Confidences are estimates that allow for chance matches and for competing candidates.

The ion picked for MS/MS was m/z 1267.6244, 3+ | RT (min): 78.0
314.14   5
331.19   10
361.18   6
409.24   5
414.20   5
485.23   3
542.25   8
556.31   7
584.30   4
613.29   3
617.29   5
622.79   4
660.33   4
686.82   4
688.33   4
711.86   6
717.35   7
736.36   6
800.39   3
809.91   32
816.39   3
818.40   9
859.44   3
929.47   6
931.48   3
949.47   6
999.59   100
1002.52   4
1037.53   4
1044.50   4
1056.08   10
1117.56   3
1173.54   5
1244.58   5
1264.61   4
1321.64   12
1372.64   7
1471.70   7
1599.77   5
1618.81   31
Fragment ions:
m/z 361.18: y3 +GER
m/z 660.33: y6 +GEI
m/z 717.35: y7 +G
m/z 818.40: y8 +T
m/z 931.48: y9 +L
m/z 1002.52: y10 +A
m/z 1117.56: y11 +D
m/z 1264.61: y12 +F
m/z 1321.64: y13 +G
m/z 1618.81: y16 +PTV
m/z 809.91: y16^2
m/z 859.44: y17^2 +V
m/z 617.29: b5
m/z 688.33: b6 +A
m/z 816.39: b7 +Q
m/z 929.47: b8 +L
m/z 1044.50: b9 +D
m/z 1173.54: b10 +E
m/z 1244.58: b11 +A
m/z 1372.64: b12 +Q
m/z 1471.70: b13 +V
m/z 1599.77: b14 +Q
m/z 800.39: y8-H2O
m/z 414.20: internal GQLD
Assignment: YPLDQAQLDEAQVQGQLDAVPTVGFDALTGGEIGER
Confidence in the match: 98%
Cleavages seen: 21 of 35
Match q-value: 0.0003
From protein: Internal virion protein (gp37, A9J7C5)
Location: 13-48
Precursor neutral mass: 3799.851 Da
Order not fixed by the main ion series: Y1-Q5, G15-A19, P21-V23, G31-I33, G34-R36

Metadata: Material from Pseudomonas phage LUZ19 was analysed. Peptides were generated by digestion with trypsin. Source instrument: impact II.